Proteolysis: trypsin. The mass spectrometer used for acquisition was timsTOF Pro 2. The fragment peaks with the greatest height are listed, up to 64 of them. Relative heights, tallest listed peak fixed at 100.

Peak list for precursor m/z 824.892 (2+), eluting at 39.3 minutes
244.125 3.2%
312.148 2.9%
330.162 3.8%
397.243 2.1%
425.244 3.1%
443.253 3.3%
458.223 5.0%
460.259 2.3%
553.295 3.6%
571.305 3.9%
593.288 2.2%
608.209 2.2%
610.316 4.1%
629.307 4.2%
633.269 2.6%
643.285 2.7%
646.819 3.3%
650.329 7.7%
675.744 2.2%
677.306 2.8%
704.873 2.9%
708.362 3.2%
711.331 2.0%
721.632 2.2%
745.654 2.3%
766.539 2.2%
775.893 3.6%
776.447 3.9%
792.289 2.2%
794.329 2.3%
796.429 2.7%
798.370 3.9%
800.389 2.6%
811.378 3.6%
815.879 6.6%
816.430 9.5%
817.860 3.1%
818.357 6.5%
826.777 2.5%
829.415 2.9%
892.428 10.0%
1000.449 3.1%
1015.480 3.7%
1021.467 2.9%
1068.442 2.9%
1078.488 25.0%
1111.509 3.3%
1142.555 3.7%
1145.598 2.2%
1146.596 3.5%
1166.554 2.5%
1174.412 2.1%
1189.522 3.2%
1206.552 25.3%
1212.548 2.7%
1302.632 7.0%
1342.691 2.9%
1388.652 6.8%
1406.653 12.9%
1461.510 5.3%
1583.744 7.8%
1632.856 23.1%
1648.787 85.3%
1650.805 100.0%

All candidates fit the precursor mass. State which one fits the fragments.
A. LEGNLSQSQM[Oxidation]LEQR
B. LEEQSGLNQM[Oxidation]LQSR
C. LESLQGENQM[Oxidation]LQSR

Candidate C.

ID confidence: 99%
Assigned peaks:
650.329 → y5
892.428 → y7
1021.467 → y8
1078.488 → y9
1206.552 → y10
1406.653 → y12
330.162 → b3
443.253 → b4
571.305 → b5
1142.555 → y10-CH4SO
1189.522 → y10-NH3
1302.632 → y11-NH3
1388.652 → y12-H2O
312.148 → b3-H2O
425.244 → b4-H2O
553.295 → b5-H2O
610.316 → b6-H2O
815.879 → prec-H2O^2+
1648.787 → prec
458.223 → internal ESLQ